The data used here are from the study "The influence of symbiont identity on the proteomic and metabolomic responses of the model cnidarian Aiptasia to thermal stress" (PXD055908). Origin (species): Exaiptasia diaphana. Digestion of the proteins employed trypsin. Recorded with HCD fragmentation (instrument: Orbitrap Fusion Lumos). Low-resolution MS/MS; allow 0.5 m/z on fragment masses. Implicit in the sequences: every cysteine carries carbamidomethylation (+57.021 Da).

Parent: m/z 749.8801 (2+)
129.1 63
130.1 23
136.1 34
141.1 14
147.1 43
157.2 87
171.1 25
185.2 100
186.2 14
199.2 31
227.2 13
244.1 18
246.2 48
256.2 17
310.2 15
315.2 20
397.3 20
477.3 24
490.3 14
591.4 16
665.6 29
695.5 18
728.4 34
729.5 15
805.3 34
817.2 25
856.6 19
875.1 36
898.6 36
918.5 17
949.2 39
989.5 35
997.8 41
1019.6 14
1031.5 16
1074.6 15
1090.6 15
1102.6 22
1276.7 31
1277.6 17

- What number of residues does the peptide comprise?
  It contains 12 residues.

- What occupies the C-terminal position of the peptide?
  The residue is lysine (K).

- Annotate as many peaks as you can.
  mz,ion
129.1,a1 or y1-H2O
136.1,immonium Y
147.1,y1
310.2,y2
397.3,y3 or b3-NH3
805.3,b6
918.5,b7
989.5,b8
1074.6,a9
1102.6,b9

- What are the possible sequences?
  RQEFEDIALSYK
Reliability: 99%